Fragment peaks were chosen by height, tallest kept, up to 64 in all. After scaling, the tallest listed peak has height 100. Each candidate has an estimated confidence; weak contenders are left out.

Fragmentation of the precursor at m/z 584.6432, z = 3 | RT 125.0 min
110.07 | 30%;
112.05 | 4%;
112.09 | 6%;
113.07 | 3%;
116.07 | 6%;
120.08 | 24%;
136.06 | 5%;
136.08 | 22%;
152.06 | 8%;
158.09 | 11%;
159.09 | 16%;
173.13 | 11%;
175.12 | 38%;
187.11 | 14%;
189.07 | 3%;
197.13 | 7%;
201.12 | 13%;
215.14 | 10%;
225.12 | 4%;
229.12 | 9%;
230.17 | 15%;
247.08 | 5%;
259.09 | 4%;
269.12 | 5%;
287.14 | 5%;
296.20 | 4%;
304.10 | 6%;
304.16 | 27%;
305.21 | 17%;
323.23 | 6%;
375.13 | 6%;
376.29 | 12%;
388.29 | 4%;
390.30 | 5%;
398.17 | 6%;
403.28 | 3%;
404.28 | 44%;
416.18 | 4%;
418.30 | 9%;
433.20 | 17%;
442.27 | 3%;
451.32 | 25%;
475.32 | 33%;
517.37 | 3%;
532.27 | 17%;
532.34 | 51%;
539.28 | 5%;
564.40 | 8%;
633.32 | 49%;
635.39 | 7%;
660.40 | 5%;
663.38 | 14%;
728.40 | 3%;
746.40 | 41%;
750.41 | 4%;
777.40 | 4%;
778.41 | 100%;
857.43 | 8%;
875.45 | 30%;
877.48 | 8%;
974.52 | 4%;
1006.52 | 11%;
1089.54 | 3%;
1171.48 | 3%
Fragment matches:
- 175.12: y1 +R
- 304.16: y2 +E
- 433.20: y3 +E
- 532.27: y4 +V
- 633.32: y5 +T
- 746.40: y6 +L
- 875.45: y7 +E
- 974.52: y8 +V
- 1089.54: y9 +D
- 404.28: b1 +(tmtpro)-V
- 475.32: b2 +A
- 532.34: b3 +G
- 663.38: b4 +M
- 778.41: b5 +D
- 877.48: b6 +V
- 1006.52: b7 +E
- 158.09: y1-NH3
- 287.14: y2-NH3
- 416.18: y3-NH3
- 728.40: y6-H2O
- 857.43: y7-H2O
- 376.29: a1
- 635.39: a4
- 750.41: a5
- 173.13: internal TV-CO
- 189.07: internal GM
- 197.13: internal LT-H2O
- 201.12: internal TV
- 215.14: internal LT
- 229.12: internal VE
- 247.08: internal MD
- 259.09: internal EE
- 304.10: internal GMD
- 375.13: internal AGMD
- 112.09: imm R-NH3
- 305.21: whole tag
Match: (tmtpro)-VAGMDVELTVEER (prob. 0.99)
Monoisotopic mass: 1750.9096 Da
Bonds covered: 12 of 12
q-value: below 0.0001
Observed mass: 1750.908 Da
Order not fixed by the main ion series: none

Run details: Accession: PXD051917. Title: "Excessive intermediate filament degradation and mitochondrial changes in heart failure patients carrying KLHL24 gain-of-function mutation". The sample originates from Homo sapiens. Protein digestion was performed with trypsin. Note that the data were acquired on Orbitrap Exploris 480 with HCD fragmentation.